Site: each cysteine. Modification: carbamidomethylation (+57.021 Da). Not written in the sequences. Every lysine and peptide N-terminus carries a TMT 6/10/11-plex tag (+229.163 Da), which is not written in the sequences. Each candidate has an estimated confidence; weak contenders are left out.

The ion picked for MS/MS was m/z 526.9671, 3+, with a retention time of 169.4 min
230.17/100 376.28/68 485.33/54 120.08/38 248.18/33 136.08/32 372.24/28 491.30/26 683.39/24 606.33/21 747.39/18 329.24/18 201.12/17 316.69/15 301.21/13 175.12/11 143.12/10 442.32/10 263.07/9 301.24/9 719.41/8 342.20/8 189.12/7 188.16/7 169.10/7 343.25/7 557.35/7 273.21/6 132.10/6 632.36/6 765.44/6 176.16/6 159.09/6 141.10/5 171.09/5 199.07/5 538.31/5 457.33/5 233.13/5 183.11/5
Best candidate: AALM[+15.9949]DIIDDK - 99%
Modified residues: oxidation on M4
Monoisotopic mass: 1577.8740 Da
Error: +3.4 ppm
Bonds covered: 9 of 9
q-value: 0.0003
Observed mass: 1577.879 Da
Ions assigned: cleaved tag = 230.17, y1 = 376.28, b3 = 485.33, b2 = 372.24, y2 = 491.30, b5-CH4SO = 683.39, y3 = 606.33, b5 = 747.39, b1 = 301.21, y4 = 719.41, int. DII = 342.20, a1 = 273.21, b4 = 632.36, a3 = 457.33

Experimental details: Taxonomy: Emiliania huxleyi. Proteolysis: trypsin. How were the spectra acquired? On Q Exactive HF, using HCD.